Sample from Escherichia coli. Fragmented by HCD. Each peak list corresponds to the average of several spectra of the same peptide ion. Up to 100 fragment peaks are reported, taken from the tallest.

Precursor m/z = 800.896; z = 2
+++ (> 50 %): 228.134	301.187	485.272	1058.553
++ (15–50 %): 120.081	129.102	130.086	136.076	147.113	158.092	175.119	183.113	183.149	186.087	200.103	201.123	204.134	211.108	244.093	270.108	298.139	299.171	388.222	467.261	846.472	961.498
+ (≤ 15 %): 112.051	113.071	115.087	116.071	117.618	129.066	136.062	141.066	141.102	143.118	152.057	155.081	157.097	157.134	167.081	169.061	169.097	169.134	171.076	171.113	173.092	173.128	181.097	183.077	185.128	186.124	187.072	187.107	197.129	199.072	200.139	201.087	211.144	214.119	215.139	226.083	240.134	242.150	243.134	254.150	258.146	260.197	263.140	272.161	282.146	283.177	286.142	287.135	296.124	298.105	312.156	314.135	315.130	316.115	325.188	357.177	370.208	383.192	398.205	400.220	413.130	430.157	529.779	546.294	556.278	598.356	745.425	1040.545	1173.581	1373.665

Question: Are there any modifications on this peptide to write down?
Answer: Yep: deamidation on N7.

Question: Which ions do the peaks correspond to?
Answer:
ion	m/z
F immonium	120.081
y1-18	129.102
y1-17	130.086
y1	147.113
PG internal	155.081
NA-28 internal	158.092
AE-28 internal	173.092
AE-18 internal	183.077
LP-28 internal	183.149
NA internal	186.087
y2-18	186.124
y2-17	187.107
a2	200.139
AE internal	201.087
y2	204.134
b2-17	211.108
LP internal	211.144
b2	228.134
b3-17	282.146
y3-18	283.177
PN(deam)T-18 internal	296.124
AED-18 internal	298.105
b3	299.171
y3	301.187
PN(deam)T internal	314.135
NAE internal	315.130
AED internal	316.115
y4-18	370.208
y4	388.222
NAED internal	430.157
y5-18	467.261
y5	485.272
y10^2+	529.779
y6	598.356
y7	745.425
y8	846.472
y9	961.498
y10-18	1040.545
y10	1058.553
y11	1173.581
y13	1373.665

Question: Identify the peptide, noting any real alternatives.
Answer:
1) INAEDPN(deam)TFLPSPGK (prob. 99%)

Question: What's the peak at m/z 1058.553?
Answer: m/z 1058.553 is due to y10, that is, the last 10 residues (PNTFLPSPGK), charge 1+.

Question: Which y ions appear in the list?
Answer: y1, y2, y3, y4, y5, y6, y7, y8, y9, y10, y11 and y13.

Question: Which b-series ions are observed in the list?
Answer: b2 and b3.

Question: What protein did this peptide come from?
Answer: Biotin carboxylase (accC, P24182), residues 339 to 353.